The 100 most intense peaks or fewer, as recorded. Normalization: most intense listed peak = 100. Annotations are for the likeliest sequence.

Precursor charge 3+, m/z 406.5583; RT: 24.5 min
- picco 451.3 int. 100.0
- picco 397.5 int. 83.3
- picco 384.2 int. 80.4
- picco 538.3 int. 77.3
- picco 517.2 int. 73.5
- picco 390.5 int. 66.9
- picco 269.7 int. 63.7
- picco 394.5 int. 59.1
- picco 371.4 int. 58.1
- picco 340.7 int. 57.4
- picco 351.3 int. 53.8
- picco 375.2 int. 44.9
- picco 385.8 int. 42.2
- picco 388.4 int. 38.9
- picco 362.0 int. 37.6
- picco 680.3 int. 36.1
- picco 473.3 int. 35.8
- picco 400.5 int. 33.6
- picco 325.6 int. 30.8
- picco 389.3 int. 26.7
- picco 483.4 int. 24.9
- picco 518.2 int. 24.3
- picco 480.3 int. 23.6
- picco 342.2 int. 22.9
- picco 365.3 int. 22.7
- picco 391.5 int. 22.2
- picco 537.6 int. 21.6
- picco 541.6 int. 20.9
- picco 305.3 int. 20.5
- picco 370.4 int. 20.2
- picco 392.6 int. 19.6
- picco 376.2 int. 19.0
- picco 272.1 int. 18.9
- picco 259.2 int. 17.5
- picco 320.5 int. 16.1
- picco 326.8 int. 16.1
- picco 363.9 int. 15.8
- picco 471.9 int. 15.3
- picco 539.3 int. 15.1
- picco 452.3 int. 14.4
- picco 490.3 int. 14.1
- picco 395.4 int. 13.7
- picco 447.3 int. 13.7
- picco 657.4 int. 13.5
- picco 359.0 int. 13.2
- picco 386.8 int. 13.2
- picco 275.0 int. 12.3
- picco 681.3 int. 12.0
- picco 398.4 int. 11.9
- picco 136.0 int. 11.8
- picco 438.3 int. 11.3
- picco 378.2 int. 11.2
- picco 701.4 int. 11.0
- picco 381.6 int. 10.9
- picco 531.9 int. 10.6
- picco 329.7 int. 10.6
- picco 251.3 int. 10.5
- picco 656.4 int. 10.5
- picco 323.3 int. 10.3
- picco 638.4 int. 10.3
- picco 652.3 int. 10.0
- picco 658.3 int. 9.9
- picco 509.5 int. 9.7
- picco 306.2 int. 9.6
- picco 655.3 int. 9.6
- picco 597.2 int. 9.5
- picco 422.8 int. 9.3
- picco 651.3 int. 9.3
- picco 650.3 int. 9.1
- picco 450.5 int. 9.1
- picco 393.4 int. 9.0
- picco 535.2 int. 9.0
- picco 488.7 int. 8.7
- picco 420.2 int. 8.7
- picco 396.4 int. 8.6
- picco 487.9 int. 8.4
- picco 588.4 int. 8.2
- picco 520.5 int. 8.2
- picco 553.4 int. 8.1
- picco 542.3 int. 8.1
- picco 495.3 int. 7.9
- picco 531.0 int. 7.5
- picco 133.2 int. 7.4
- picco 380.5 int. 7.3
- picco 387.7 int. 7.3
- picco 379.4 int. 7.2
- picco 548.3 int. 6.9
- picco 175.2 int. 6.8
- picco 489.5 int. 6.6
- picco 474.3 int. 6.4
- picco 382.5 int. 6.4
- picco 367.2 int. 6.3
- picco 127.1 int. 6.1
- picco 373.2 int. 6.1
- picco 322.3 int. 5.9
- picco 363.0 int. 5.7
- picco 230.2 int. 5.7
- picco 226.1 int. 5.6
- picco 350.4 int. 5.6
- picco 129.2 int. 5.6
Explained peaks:
451.3 → y(1)
384.2 → b(6)++
538.3 → y(2)
517.2 → b(4)
269.7 → y(2)++
340.7 → b(5)++
351.3 → y(3)++
680.3 → b(5)
400.5 → p-H2O+++
518.2 → b(4) isotope
259.2 → b(4)++
539.3 → y(2) isotope
452.3 → y(1) isotope
681.3 → b(5) isotope
136.0 → immonium Y
701.4 → y(3)
226.1 → y(1)++
Sequence: HHLEYSK(tmtpro)
Chance of being right: 85%
Alternatives: other [15%]
Chemical formula: C49[13C]7H85N13[15N]2O15; Protein: Cone cGMP-specific 3',5'-cyclic phosphodiesterase subunit alpha' (PDE6C, P51160); Location: 633-639; Organism: Homo sapiens; Order taken from the database: H1-E4

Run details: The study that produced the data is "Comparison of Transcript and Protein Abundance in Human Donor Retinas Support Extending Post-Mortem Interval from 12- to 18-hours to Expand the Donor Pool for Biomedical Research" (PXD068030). organism=Homo sapiens. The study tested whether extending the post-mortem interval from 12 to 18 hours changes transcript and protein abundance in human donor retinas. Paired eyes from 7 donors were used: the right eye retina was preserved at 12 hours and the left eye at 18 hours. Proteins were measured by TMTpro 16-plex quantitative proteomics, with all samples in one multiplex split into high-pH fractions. Sample conditions: material: retina (macular punch inferior to fovea); mixed in multiplex: post-mortem interval 12 h and 18 h, 7 donors; fraction: high pH fraction 20% acetonitrile. Digest: trypsin. Instrument: Orbitrap Eclipse, CID. Fragment masses are of low resolution, good to about 0.5 m/z.